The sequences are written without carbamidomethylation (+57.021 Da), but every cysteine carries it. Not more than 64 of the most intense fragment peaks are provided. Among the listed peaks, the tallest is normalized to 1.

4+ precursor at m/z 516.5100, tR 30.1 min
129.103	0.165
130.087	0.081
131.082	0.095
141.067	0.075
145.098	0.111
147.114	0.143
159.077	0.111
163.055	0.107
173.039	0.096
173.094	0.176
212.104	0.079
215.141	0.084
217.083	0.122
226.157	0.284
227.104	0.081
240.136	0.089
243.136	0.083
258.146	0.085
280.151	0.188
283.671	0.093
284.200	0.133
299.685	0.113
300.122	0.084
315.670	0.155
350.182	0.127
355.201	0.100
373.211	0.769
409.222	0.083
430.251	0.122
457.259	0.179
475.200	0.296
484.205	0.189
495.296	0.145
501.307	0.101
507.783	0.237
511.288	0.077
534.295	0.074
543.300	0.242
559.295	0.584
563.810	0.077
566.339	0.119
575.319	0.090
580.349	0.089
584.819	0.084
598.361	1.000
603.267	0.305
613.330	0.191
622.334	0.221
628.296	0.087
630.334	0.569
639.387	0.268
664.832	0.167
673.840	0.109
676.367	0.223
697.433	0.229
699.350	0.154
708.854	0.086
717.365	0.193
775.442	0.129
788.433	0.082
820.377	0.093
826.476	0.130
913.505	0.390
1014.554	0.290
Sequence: MKLEASCGTATSEVPKPEK
Estimated probability: 90%
Calculated monoisotopic mass: 2062.0075 Da; Mass error: +1.7 ppm; Explained intensity: 54%; Organism: Homo sapiens; Neutral mass: 2062.011 Da; Residues the ladder does not order: M1-C7, G8-T9, P17-E18
Fragment assignments:
| m/z | ion |
|---|---|
| 598.361 | y5 |
| 373.211 | y3 |
| 913.505 | y8 |
| 1014.554 | y9 |
| 226.157 | internal-PK |
| 543.300 | y10^2 |
| 507.783 | y9^2 |
| 697.433 | y6 |
| 622.334 | y12^2 |
| 613.330 | y12-H2O^2 |
| 457.259 | y8^2 |
| 173.094 | internal-TA |
| 129.103 | y1-H2O |
| 147.114 | y1 |
| 826.476 | y7 |
| 217.083 | internal-SE |
| 299.685 | y5^2 |
| 145.098 | internal-TA-CO |
| 159.077 | internal-AS |
| 501.307 | y4 |
| 355.201 | y3-H2O |
| 131.082 | internal-AS-CO |
| 820.377 | b7 |
| 580.349 | y5-H2O |
| 258.146 | y2-H2O |
| 215.141 | internal-LE-CO |
| 584.819 | y11-H2O^2 |
| 243.136 | internal-LE |
| 227.104 | internal-PE |
| 130.087 | y1-NH3 |
| 141.067 | internal-AS-H2O |
| 534.295 | y10-H2O^2 |

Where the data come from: The sample analysed here came from Homo sapiens. Peptides were generated by digestion with trypsin. How were the ions fragmented? By HCD.